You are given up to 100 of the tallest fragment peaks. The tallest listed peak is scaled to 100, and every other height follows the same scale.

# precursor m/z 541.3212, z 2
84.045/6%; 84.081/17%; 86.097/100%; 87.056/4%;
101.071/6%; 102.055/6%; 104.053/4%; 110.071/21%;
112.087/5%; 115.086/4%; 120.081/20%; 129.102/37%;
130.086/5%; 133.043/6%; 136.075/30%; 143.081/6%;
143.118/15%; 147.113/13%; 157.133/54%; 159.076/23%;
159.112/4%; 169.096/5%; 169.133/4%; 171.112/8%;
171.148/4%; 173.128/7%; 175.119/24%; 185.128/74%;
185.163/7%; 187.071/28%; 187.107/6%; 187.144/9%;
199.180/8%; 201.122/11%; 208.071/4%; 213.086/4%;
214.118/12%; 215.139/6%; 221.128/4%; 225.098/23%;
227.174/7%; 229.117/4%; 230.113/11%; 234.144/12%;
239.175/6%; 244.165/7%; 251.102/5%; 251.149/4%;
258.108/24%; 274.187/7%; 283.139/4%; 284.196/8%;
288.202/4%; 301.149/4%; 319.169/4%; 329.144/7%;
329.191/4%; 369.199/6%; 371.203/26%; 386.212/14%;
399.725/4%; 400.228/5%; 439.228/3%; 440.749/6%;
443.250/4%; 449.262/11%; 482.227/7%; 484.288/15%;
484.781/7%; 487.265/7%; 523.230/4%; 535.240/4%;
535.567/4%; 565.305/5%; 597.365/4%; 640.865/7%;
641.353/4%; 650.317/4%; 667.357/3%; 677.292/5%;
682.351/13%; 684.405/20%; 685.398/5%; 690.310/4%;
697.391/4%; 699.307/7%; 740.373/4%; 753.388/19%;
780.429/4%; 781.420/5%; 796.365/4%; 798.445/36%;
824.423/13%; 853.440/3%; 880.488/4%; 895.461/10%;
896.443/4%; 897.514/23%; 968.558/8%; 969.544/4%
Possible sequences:
1) LAVNSIIHSK (99%)
Modifications: none; Molecular formula: C48H84N14O14; Mass error: -1.2 ppm; Matched intensity: 56%; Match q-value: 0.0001; Measured neutral mass: 1080.628 Da; Residues whose order the peaks leave open: none
Annotation:
- 84.081: Imm-K-17
- 86.097: Imm-L/I
- 87.056: Imm-N
- 110.071: Imm-H
- 129.102: y1-18
- 130.086: y1-17
- 143.118: int. AV-28
- 147.113: y1
- 157.133: a2
- 171.112: int. AV
- 173.128: int. SI-28
- 185.128: b2
- 199.180: int. II-28
- 201.122: int. SI
- 214.118: int. VN
- 225.098: int. HS
- 227.174: int. II
- 234.144: y2
- 251.149: int. IH
- 283.139: int. VNS-18
- 284.196: b3
- 301.149: int. VNS
- 371.203: y3
- 399.725: y7^2+
- 440.749: y8-17^2+
- 449.262: y8^2+
- 484.288: y4
- 484.781: y9^2+
- 597.365: y5
- 684.405: y6
- 780.429: y7-18
- 781.420: y7-17
- 798.445: y7
- 880.488: y8-17
- 897.514: y8
- 968.558: y9

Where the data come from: Digestion was done with trypsin.